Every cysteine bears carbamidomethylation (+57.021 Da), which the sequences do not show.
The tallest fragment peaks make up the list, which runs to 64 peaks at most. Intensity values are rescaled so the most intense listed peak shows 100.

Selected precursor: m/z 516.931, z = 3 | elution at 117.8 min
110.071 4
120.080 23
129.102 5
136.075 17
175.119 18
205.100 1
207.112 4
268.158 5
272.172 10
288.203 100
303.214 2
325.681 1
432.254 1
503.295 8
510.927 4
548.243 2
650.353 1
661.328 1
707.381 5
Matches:
* EDAHLLYGFAEKR	0.99
Theoretical neutral mass: 1547.7732 Da; Intensity explained: 41%; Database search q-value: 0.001; Protein: Holliday junction branch migration complex subunit RuvA (ruvA, Q88NJ1); Residues the ladder does not order: E1-Y7
Fragment ions: y1 +R = 175.12; y2 +K = 303.21; y3 +E = 432.25; y4 +A = 503.30; y5 +F = 650.35; y5²⁺ = 325.68; y6 +G = 707.38; b5-H2O = 548.24; b6-H2O = 661.33; prec-H2O³⁺ = 510.93; immonium H = 110.07; immonium F = 120.08; immonium Y = 136.08

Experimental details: Taxon: Pseudomonas putida KT2440. Sample conditions: strain: PaW85 (KT2440 isogenic); material: whole cells; genotype: truA deletion; medium: M9 glucose + casamino acids; time: mid-log phase. Peptides were generated by digestion with trypsin. Spectra were acquired on LTQ Orbitrap XL.